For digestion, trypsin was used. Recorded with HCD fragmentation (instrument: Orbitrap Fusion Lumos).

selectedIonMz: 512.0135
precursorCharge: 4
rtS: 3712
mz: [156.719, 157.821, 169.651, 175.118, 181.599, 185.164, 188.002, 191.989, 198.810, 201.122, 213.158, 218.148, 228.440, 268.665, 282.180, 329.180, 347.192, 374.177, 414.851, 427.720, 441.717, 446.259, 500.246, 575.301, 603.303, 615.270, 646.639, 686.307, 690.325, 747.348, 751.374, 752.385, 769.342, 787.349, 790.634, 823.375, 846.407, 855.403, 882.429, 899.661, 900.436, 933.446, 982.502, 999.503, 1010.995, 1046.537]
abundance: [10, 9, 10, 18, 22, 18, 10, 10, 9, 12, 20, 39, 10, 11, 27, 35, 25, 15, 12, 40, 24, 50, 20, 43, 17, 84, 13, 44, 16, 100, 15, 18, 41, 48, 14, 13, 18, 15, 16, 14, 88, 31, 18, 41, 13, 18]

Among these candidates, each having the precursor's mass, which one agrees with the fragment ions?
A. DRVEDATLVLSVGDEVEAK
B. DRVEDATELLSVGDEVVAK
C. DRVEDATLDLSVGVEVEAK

Option A. Matches among the b and y ions: 16 for A, 5 for B and 9 for C.

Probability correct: 0.99
Annotated peaks: y2 (218.148) | y3 (347.192) | y4 (446.259) | y5 (575.301) | y6 (690.325) | y7 (747.348) | y7++ (374.177) | y8 (846.407) | y9 (933.446) | y10 (1046.537) | b4 (500.246) | b5 (615.270) | b6 (686.307) | b7 (787.349) | b8 (900.436) | b9 (999.503) | y2-NH3 (201.122) | y3-H2O (329.180) | b7-H2O (769.342) | b8-H2O (882.429) | b8-H2O++ (441.717) | LV-CO internal (185.164) | LV internal (213.158)